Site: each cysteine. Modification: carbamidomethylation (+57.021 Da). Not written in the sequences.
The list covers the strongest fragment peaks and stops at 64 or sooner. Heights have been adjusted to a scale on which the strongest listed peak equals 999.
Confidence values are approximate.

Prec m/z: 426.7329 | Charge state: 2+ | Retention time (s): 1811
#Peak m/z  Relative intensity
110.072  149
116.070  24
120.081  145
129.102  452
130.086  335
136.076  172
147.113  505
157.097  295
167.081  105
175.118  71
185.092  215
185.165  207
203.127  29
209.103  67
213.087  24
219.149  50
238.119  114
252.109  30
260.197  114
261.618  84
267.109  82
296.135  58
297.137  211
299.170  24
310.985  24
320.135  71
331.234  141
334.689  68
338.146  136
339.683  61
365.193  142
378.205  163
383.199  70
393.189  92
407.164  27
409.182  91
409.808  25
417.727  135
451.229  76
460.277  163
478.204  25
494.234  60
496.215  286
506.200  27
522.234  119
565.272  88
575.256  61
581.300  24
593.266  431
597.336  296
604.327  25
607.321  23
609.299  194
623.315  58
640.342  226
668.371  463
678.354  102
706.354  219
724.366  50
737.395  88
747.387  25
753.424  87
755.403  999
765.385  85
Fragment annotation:
147.113 → y1
260.197 → y2
331.234 → y3
460.277 → y4
597.336 → y5
299.170 → y5++
668.371 → y6
334.689 → y6++
755.403 → y7
378.205 → y7++
185.092 → b2
393.189 → b4
522.234 → b5
261.618 → b5++
593.266 → b6
297.137 → b6++
706.354 → b7
129.102 → y1-H2O
130.086 → y1-NH3
737.395 → y7-H2O
167.081 → b2-H2O
238.119 → b3-H2O
575.256 → b6-H2O
157.097 → a2
365.193 → a4
494.234 → a5
565.272 → a6
678.354 → a7
417.727 → parent-H2O++
209.103 → internal-AH
267.109 → internal-HE
296.135 → internal-SAH
320.135 → internal-AHE-H2O
338.146 → internal-AHE
409.182 → internal-AHEA
451.229 → internal-HEAL
110.072 → imm H
Interpretation: PSAHEALK
Match confidence: 99%
Mods: none; Elemental formula: C37H61N11O12; Precursor error: +1.3 ppm; Explained intensity: 77%; Bonds covered: 7 of 7; Protein: Proline and serine-rich protein 2 (PROSER2, Q86WR7); Residues: 346-353; Taxon: Homo sapiens; Neutral mass: 851.451 Da; Order not shown by the fragments: none

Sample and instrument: The analysed material came from Homo sapiens. Method used for fragmentation: HCD.